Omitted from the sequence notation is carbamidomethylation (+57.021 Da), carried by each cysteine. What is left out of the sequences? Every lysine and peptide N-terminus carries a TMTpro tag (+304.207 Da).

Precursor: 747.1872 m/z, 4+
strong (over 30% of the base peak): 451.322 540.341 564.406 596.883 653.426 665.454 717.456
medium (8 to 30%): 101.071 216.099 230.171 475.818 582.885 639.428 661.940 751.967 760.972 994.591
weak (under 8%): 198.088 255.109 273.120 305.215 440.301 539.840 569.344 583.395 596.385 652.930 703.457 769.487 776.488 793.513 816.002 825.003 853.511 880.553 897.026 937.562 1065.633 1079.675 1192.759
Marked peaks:
y1 +K: 451.322
y2 +L: 564.406
y3 +T: 665.454
y4 +Q: 793.513
y5 +S: 880.553
y6 +G: 937.562
y7 +G: 994.591
y8 +A: 1065.633
b3++ +KAA: 440.301
b4++ +A: 475.818
b5 +E: 1079.675
b5++: 540.341
b6 +L: 1192.759
b6++: 596.883
b7++ +L: 653.426
b8++ +Q: 717.456
b9++ +S: 760.972
b10++ +Q: 825.003
b11++ +G: 853.511
b12++ +S: 897.026
y4-NH3: 776.488
b9-H2O++: 751.967
b10-H2O++: 816.002
internal QS-H2O: 198.088
internal QS: 216.099
internal SQG-H2O: 255.109
internal SQG: 273.120
imm(Q): 101.071
cleaved tag: 305.215
Matches:
1. KAAAELLQSQGSQAGGSQTLK | 99%
PTMs: only the fixed ones
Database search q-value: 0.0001
Species: Mus musculus
Neutral mass: 2984.720 Da

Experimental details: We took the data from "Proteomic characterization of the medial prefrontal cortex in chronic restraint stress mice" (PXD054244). The sample analysed here came from Mus musculus. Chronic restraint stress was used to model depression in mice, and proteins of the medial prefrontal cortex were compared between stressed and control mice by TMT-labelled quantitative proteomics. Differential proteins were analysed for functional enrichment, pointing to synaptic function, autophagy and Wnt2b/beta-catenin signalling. The enzyme used for digestion was trypsin. Acquired on Orbitrap Fusion Lumos.